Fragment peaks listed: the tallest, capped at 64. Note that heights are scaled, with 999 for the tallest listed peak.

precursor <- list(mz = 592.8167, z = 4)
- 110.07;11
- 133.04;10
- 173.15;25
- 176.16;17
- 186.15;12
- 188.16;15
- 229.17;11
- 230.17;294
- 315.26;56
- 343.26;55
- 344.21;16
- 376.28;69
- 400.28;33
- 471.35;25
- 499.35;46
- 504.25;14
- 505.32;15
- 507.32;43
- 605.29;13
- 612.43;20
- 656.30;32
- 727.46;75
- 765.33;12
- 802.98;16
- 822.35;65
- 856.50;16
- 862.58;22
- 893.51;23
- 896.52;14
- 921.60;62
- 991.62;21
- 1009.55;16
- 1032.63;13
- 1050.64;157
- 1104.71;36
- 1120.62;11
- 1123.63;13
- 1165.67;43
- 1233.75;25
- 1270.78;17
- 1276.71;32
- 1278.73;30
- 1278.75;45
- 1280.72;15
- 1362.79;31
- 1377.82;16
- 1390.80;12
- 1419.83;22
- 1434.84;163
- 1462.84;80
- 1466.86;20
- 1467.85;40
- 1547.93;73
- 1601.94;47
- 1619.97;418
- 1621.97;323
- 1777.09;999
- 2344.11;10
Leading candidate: (+229.16)-NC(+57.02)TC(+57.02)GLAEELEK(+229.16)EK(+229.16) (highly likely)
PTMs: a TMT 6/10/11-plex tag on the N-terminus, carbamidomethylation on C2, carbamidomethylation on C4, a TMT 6/10/11-plex tag on K12 and a TMT 6/10/11-plex tag on K14 | Molecular formula: C91[13C]12H173N22[15N]3O33S2 | Theoretical neutral mass: 2367.2383 Da | Error: -0.2 ppm | Matched intensity: 17% | Bonds covered: 12 of 13 | Protein: Anamorsin (CIAPIN1, Q6FI81) | Location: 248-261 | Precursor neutral mass: 2367.238 Da | Order not shown by the fragments: L6-A7
Labelled peaks: {"133.04": "imm C(cam)", "230.17": "tag ion", "344.21": "b1", "376.28": "y1", "504.25": "b2", "505.32": "y2", "605.29": "b3", "765.33": "b4", "822.35": "b5", "862.58": "y3", "991.62": "y4", "1104.71": "y5", "1233.75": "y6", "1362.79": "y7"}

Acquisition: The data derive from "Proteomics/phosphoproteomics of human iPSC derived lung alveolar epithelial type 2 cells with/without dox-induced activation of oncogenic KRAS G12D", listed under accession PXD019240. Source species: Homo sapiens. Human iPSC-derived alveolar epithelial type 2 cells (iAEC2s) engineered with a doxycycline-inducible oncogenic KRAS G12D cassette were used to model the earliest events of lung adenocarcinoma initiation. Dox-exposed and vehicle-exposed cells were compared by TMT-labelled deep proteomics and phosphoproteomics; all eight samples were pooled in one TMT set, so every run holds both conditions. Sample details: strain: iPSC line with NKX2-1 GFP and SFTPC tdTomato reporters; material: iPSC-derived alveolar epithelial type 2 cells; genotype: doxycycline-inducible KRAS G12D in AAVS1; extract: whole proteome; tmt mix: doxycycline vs vehicle. Peptides were generated by digestion with trypsin. Spectrometer: Q Exactive HF-X. Multiply charged fragments may be listed at their singly charged m/z, since the data were charge-deconvoluted.